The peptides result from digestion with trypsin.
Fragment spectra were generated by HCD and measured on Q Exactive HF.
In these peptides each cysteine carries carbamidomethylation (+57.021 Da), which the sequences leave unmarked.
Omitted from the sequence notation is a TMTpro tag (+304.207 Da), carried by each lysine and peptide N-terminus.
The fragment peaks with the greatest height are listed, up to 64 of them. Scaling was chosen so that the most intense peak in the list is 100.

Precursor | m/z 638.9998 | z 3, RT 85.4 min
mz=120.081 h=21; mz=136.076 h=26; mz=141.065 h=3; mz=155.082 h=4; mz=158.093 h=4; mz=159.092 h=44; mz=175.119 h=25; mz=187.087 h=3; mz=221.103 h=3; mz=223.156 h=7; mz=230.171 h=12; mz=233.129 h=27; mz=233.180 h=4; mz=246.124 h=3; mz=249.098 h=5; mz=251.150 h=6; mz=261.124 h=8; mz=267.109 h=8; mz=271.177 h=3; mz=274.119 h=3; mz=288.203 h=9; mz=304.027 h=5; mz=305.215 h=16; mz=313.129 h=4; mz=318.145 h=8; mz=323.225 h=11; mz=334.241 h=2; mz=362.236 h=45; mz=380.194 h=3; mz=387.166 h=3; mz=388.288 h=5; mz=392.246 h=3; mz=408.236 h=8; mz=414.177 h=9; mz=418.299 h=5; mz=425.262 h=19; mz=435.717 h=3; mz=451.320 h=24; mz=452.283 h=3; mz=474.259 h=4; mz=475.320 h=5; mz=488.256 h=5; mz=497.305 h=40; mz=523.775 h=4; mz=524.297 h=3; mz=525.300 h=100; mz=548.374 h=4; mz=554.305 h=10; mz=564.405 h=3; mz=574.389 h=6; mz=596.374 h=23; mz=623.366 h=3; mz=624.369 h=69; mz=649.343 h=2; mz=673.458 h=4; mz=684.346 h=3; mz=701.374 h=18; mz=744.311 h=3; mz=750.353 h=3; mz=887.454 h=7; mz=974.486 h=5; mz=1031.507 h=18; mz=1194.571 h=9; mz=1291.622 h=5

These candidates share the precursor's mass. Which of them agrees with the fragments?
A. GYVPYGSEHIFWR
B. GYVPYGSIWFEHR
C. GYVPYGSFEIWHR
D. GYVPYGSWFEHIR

D (GYVPYGSWFEHIR).

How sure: high, 99%
Labelled peaks:
- b2, 525.300
- b3, 624.369
- b1, 362.236
- Imm-W, 159.092
- a2, 497.305
- internal PY-CO, 233.129
- Imm-Y, 136.076
- y1, 175.119
- a3, 596.374
- Imm-F, 120.081
- y3, 425.262
- y5, 701.374
- y8, 1031.507
- tag ion, 305.215
- y4, 554.305
- y2, 288.203
- internal FEH, 414.177
- y9, 1194.571
- y3-NH3, 408.236
- internal EH, 267.109
- internal PYG, 318.145
- internal PY, 261.124
- internal HI-CO, 223.156
- y6, 887.454
- internal HI, 251.150
- internal EH-H2O, 249.098
- y10, 1291.622
- y7, 974.486
- y1-NH3, 158.093
- y6-NH3^2, 435.717
- y2-NH3, 271.177
- internal SW-CO, 246.124
- internal SW, 274.119
- y5-NH3, 684.346
- internal EHI, 380.194
- a1, 334.241